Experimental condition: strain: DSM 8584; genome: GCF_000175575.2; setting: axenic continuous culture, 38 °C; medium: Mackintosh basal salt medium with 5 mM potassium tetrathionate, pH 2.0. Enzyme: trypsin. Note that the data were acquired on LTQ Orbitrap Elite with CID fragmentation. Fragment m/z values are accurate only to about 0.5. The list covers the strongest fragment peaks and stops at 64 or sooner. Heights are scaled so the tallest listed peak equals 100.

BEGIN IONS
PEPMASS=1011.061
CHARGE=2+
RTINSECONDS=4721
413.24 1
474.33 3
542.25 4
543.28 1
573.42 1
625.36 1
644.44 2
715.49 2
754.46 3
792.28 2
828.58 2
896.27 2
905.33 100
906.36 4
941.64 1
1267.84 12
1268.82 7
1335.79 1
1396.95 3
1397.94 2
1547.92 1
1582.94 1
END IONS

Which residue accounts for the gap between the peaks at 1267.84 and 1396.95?
The residue matching the gap of 129.11 is glutamate (E), residue mass 129.04.

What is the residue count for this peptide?
The peptide is 18 residues long.

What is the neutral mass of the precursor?
2020.107 Da. Working: subtract the proton mass 1.00728 from the m/z, then multiply by 2.

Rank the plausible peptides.
LVPEWEPTQILAAVAEVR [0.99]

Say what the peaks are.
474.33 (y4+); 573.42 (y5+); 625.36 (b5+); 644.44 (y6+); 715.49 (y7+); 754.46 (b6+); 828.58 (y8+); 905.33 (y16++); 1267.84 (y12+); 1268.82 (y12+ M+1); 1396.95 (y13+); 1397.94 (y13+ M+1); 1547.92 (b14+)

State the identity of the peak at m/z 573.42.
Assignment for m/z 573.42: y5+, i.e. the last 5 residues (VAEVR), charge 1+.

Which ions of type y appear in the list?
y4, y5, y6, y7, y8, y12, y13 and y16.

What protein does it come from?
Uncharacterized protein (BAE27_15790, A0A1E7YXA0), residues 69 to 86.

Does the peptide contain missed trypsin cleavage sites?
None.